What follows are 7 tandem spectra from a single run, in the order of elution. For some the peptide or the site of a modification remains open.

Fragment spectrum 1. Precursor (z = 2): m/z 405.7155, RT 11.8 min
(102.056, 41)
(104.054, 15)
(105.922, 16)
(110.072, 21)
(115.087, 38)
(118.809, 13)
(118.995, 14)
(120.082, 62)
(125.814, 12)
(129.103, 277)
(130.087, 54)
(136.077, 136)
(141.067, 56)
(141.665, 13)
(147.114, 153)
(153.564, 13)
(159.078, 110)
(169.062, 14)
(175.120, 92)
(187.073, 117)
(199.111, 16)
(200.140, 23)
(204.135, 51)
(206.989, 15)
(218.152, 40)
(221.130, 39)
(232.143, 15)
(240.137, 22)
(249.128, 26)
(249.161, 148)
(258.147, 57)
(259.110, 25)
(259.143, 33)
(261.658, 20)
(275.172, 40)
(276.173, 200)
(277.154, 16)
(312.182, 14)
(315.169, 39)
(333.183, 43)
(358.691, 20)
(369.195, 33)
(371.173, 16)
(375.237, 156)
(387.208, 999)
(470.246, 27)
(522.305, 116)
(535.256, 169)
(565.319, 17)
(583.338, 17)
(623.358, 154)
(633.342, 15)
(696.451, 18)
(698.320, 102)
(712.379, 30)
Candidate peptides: no reliable match

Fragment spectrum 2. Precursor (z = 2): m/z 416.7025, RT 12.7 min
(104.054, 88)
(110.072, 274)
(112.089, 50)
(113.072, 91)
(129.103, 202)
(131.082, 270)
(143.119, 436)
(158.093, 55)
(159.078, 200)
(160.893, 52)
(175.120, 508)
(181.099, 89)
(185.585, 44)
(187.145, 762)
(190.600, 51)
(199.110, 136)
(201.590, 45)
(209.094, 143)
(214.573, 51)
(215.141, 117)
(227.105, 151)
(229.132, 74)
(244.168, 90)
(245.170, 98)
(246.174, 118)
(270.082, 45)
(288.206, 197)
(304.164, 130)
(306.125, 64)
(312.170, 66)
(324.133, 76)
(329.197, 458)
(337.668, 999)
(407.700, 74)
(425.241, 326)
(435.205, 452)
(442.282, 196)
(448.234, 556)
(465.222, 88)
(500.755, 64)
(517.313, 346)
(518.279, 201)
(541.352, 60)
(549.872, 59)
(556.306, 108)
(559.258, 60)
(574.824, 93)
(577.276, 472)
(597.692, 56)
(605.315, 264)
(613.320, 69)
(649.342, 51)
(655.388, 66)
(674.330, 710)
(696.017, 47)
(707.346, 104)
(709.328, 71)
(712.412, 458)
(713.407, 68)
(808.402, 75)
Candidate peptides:
1. GTPEWSR, probability 65%
Peak annotations:
(104.054, 88) = unknown
(110.072, 274) = unknown
(112.089, 50) = imm R-NH3
(113.072, 91) = unknown
(129.103, 202) = unknown
(131.082, 270) = a2
(143.119, 436) = unknown
(158.093, 55) = y1-NH3
(159.078, 200) = b2
(160.893, 52) = unknown
(175.120, 508) = y1
(181.099, 89) = unknown
(185.585, 44) = unknown
(187.145, 762) = unknown
(190.600, 51) = unknown
(199.110, 136) = unknown
(201.590, 45) = unknown
(209.094, 143) = unknown
(214.573, 51) = unknown
(215.141, 117) = unknown
(227.105, 151) = unknown
(229.132, 74) = unknown
(244.168, 90) = unknown
(245.170, 98) = unknown
(246.174, 118) = unknown
(270.082, 45) = unknown
(288.206, 197) = unknown
(304.164, 130) = unknown
(306.125, 64) = unknown
(312.170, 66) = unknown
(324.133, 76) = unknown
(329.197, 458) = unknown
(337.668, 999) = y5++
(407.700, 74) = parent-H2O++
(425.241, 326) = unknown
(435.205, 452) = unknown
(442.282, 196) = unknown
(448.234, 556) = y3
(465.222, 88) = unknown
(500.755, 64) = unknown
(517.313, 346) = unknown
(518.279, 201) = unknown
(541.352, 60) = unknown
(549.872, 59) = unknown
(556.306, 108) = unknown
(559.258, 60) = unknown
(574.824, 93) = unknown
(577.276, 472) = y4
(597.692, 56) = unknown
(605.315, 264) = unknown
(613.320, 69) = unknown
(649.342, 51) = unknown
(655.388, 66) = unknown
(674.330, 710) = y5
(696.017, 47) = unknown
(707.346, 104) = unknown
(709.328, 71) = unknown
(712.412, 458) = unknown
(713.407, 68) = unknown
(808.402, 75) = unknown

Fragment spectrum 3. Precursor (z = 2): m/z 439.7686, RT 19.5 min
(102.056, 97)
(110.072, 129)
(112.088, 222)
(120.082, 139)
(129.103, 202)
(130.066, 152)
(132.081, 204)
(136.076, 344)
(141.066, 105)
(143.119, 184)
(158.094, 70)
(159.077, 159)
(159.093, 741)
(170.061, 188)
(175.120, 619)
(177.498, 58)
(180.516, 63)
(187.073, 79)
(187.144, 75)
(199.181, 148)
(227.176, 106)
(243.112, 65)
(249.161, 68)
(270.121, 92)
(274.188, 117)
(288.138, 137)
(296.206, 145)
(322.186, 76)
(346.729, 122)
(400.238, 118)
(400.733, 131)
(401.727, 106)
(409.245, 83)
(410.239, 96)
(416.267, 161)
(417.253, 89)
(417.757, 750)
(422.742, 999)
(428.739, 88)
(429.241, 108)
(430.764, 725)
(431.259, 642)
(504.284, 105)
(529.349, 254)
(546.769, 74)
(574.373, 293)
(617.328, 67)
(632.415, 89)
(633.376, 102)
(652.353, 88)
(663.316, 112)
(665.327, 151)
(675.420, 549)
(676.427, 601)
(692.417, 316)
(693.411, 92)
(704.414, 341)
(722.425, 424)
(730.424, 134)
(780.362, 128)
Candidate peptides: not identified

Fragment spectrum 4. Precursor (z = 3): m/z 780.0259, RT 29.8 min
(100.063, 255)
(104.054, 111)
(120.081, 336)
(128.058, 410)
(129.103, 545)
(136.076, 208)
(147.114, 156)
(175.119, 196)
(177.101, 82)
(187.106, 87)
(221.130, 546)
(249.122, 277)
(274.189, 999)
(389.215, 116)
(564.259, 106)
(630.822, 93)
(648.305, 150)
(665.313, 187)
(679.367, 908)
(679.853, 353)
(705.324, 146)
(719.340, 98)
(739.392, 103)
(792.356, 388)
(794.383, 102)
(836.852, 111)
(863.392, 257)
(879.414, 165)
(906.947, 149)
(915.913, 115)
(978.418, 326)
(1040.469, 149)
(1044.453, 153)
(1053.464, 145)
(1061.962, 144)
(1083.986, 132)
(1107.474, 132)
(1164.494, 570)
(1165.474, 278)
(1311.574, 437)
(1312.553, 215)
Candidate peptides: no confident match

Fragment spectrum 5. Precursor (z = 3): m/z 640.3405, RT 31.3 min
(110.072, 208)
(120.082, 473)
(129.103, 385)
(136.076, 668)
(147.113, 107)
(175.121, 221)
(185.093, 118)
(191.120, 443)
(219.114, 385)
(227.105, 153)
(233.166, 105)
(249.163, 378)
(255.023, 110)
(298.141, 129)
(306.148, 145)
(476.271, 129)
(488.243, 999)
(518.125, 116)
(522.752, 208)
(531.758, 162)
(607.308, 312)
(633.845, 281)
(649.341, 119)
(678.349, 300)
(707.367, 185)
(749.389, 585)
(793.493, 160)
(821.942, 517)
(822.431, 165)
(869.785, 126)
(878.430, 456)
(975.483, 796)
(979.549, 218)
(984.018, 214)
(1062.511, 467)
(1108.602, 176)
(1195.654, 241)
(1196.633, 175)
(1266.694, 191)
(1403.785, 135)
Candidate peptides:
1. IYGTAFASEADLKTYLR, probability 90%
Peak annotations:
(110.072, 208) = unknown
(120.082, 473) = imm F
(129.103, 385) = unknown
(136.076, 668) = imm Y
(147.113, 107) = unknown
(175.121, 221) = y1
(185.093, 118) = unknown
(191.120, 443) = unknown
(219.114, 385) = unknown
(227.105, 153) = unknown
(233.166, 105) = unknown
(249.163, 378) = a2
(255.023, 110) = unknown
(298.141, 129) = unknown
(306.148, 145) = unknown
(476.271, 129) = unknown
(488.243, 999) = b5-H2O
(518.125, 116) = unknown
(522.752, 208) = unknown
(531.758, 162) = unknown
(607.308, 312) = unknown
(633.845, 281) = y11++
(649.341, 119) = unknown
(678.349, 300) = unknown
(707.367, 185) = y12++
(749.389, 585) = unknown
(793.493, 160) = y6
(821.942, 517) = y15++
(822.431, 165) = unknown
(869.785, 126) = unknown
(878.430, 456) = unknown
(975.483, 796) = unknown
(979.549, 218) = y8
(984.018, 214) = unknown
(1062.511, 467) = unknown
(1108.602, 176) = y9
(1195.654, 241) = y10
(1196.633, 175) = unknown
(1266.694, 191) = y11
(1403.785, 135) = unknown
Likely co-fragmented peptide: AFSPEAAMAVMR (2+, m/z 640.82): 219.114 (b2), 306.148 (b3), 476.271 (y4), 607.308 (y5), 678.349 (y6), 749.389 (y7), 878.430 (y8), 975.483 (y9), 1062.511 (y10)

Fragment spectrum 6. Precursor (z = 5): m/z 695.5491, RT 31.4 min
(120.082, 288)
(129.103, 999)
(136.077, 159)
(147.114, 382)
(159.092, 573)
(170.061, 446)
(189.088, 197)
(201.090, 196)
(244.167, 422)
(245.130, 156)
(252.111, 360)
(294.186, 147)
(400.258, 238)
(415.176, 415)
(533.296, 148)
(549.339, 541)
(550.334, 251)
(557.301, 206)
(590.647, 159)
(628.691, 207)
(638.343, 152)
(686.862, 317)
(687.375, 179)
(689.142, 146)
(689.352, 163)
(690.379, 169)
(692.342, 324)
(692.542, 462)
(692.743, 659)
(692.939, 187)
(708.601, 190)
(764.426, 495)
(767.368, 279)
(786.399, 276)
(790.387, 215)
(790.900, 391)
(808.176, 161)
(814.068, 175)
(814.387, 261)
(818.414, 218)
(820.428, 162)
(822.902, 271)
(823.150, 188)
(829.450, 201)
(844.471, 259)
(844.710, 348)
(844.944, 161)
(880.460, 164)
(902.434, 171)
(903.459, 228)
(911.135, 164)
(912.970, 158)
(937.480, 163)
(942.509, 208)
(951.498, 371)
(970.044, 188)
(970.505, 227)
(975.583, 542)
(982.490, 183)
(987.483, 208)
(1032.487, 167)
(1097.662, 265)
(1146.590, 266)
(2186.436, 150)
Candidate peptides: not identified

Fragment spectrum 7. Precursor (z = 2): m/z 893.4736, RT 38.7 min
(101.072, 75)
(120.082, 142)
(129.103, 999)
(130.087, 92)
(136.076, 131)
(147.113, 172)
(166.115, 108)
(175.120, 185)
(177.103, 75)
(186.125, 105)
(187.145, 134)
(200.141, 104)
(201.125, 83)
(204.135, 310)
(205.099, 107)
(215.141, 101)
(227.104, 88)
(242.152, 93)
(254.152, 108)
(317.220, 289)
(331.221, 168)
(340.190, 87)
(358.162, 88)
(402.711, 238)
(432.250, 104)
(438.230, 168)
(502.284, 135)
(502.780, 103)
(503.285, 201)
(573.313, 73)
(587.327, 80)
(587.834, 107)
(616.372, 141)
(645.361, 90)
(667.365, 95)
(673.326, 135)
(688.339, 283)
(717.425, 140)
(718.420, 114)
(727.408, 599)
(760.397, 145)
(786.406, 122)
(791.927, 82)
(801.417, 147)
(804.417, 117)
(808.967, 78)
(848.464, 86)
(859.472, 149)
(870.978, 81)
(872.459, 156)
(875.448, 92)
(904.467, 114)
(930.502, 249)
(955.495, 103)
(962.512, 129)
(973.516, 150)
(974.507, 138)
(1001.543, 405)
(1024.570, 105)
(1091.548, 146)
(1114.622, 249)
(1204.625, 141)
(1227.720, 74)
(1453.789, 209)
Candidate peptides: no confident match

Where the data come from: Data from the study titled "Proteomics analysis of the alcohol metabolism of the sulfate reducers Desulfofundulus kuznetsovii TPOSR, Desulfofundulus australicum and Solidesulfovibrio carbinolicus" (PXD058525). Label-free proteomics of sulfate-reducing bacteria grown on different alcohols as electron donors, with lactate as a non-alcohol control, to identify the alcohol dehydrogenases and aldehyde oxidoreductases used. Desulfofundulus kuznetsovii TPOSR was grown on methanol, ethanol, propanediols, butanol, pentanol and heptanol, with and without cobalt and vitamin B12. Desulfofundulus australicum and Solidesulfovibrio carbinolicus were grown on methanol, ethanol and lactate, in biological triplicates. Experimental condition: material: cells; genotype: wild type; treatment: electron donor: ethanol; dose: 20 mM; medium: sulfate basal medium with cobalt and vitamin B12; time: mid-exponential phase. Proteolysis: trypsin. MS2 spectra: HCD, acquired on Orbitrap Exploris 480.